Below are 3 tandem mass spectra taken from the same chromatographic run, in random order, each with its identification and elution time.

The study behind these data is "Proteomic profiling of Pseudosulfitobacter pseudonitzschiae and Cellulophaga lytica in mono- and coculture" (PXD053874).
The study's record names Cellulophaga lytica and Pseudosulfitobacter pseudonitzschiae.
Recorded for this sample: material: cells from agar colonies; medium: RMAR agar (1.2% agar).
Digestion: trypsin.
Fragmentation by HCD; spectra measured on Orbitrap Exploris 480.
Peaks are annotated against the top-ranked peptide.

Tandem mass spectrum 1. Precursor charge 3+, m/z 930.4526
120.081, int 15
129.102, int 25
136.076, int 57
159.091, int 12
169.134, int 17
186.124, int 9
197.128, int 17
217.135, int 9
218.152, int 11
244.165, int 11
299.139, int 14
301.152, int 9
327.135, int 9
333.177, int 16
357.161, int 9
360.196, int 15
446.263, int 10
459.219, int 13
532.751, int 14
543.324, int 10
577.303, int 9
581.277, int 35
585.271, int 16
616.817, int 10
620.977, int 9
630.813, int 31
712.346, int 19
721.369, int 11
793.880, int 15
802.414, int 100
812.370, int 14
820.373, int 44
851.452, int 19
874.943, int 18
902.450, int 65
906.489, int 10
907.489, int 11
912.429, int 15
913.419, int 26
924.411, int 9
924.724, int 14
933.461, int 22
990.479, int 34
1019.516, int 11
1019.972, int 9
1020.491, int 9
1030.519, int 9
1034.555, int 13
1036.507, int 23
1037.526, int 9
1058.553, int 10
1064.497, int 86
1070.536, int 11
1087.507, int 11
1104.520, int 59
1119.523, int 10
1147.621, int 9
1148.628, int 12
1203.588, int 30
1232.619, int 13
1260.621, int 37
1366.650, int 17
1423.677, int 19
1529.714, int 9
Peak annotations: 120.081 imm F; 129.102 y1-H2O; 136.076 imm Y; 159.091 imm W; 169.134 internal-PV-CO; 197.128 internal-PV; 218.152 y2; 299.139 internal-YY-CO; 327.135 internal-YY; 333.177 y3; 357.161 internal-MPQ; 446.263 y4; 459.219 b7++; 532.751 b8++; 577.303 y5; 581.277 b9++; 585.271 internal-PQMID; 630.813 b10++; 712.346 b11++; 793.880 b12++; 802.414 y7; 820.373 b6; 933.461 y8; 990.479 y9; 1036.507 a8; 1064.497 b8; 1087.507 y10-NH3; 1104.520 y10; 1203.588 y11; 1232.619 a10; 1260.621 b10; 1366.650 y12; 1423.677 b11; 1529.714 y13
Candidate: QRYWGEPFPVYYVNGMPQMIDAK
Confidence: near certain, 99%
RT (min): 41.5

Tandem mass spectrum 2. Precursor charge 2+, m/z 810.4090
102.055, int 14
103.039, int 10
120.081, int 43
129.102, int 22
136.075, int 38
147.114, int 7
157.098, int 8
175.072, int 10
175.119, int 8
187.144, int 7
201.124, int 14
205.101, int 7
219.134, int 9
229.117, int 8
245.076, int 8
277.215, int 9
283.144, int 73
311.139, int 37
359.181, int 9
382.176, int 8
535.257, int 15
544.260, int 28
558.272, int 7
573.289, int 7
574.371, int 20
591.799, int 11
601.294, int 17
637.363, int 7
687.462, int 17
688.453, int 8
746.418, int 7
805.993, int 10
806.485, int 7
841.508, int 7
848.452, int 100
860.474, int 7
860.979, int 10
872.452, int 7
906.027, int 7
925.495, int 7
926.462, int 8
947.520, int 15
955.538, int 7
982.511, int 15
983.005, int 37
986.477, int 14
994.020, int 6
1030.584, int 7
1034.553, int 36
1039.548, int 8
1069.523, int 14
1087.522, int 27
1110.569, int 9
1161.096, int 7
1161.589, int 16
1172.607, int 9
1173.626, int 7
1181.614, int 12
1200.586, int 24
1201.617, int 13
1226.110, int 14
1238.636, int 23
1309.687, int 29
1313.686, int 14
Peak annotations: 102.055 imm E; 120.081 imm F; 129.102 y1-H2O; 136.075 imm Y; 147.114 y1; 283.144 a2; 311.139 b2; 382.176 b3; 637.363 y5; 848.452 y7; 947.520 y8; 1034.553 y9; 1181.614 y10; 1238.636 y11; 1309.687 y12
Candidate: FYAGFSVPNFLETK
Confidence: near certain, 99%
RT (min): 45.1

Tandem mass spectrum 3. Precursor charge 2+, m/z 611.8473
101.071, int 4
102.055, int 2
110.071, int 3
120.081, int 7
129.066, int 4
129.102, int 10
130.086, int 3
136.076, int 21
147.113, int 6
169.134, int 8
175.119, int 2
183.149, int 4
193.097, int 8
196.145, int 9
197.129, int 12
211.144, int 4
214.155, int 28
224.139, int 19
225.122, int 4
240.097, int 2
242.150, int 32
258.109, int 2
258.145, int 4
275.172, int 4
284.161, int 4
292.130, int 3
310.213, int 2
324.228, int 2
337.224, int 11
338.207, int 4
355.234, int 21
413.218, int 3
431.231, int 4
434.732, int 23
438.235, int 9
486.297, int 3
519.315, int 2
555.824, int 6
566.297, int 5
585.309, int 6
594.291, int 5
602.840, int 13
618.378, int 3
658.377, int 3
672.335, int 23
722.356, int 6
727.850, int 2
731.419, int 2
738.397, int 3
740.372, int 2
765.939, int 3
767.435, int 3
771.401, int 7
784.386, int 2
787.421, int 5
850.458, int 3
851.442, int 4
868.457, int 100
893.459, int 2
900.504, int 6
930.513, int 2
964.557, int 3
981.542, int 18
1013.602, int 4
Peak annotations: 101.071 a1; 120.081 imm F; 129.102 y1-H2O; 130.086 y1-NH3; 136.076 imm Y; 147.113 y1; 169.134 internal-PV-CO; 183.149 internal-IP-CO; 197.129 internal-PV; 211.144 internal-IP; 214.155 a2; 224.139 b2-H2O; 225.122 b2-NH3; 242.150 b2; 258.145 y2-NH3; 275.172 y2; 284.161 internal-PVS; 292.130 internal-YQ; 310.213 internal-IPV; 324.228 internal-LIP; 337.224 b3-H2O; 338.207 b3-NH3; 355.234 b3; 431.231 internal-PVSF; 434.732 y7++; 438.235 y3; 585.309 y4; 594.291 internal-PVSFY; 602.840 precursor-H2O++; 672.335 y5; 722.356 internal-PVSFYQ; 771.401 y6; 868.457 y7; 930.513 b8-H2O; 981.542 y8
Candidate: QLIPVSFYQK
Confidence: near certain, 99%
RT (min): 33.2